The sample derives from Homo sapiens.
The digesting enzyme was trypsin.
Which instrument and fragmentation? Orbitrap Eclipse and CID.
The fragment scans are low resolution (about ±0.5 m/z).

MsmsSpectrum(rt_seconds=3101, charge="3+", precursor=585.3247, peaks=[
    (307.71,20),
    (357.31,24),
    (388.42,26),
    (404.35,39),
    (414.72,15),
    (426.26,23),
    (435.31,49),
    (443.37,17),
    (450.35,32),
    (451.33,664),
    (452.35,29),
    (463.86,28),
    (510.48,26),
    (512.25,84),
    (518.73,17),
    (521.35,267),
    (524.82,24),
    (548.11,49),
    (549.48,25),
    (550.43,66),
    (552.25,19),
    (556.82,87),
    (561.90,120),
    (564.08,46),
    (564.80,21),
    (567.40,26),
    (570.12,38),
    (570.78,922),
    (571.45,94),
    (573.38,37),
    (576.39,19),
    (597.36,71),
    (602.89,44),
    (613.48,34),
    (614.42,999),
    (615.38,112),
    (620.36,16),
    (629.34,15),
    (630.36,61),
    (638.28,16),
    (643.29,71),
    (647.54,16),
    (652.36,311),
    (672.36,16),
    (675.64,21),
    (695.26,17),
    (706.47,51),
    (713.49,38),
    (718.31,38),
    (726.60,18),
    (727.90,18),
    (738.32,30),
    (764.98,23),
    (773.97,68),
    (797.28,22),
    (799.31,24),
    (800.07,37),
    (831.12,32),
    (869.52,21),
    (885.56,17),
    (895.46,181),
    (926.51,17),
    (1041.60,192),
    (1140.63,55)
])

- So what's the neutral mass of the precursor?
  Result 1752.952 Da; calc: (m/z − 1.00728) × 3.

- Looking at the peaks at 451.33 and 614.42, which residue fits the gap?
  The peaks are 163.09 apart, matching tyrosine (Y) with residue mass 163.06.

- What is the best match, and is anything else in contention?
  {"(tmtpro)-VGSGTYGDVYK(tmtpro)": "confident, 99%"}

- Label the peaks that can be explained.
  307.71  y2++
357.31  y3++
404.35  b1
451.33  y1
452.35  y1 isotope
463.86  b7++
512.25  b8-H2O++
521.35  b8++
524.82  y6++
561.90  b9-H2O++
570.78  b9++
597.36  y2-NH3
614.42  y2
615.38  y2 isotope
652.36  b10++
706.47  b5
713.49  y3
869.52  b6
885.56  y5
926.51  b7
1041.60  b8
1140.63  b9

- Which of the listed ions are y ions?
  y1, y2, y3, y5 and y6.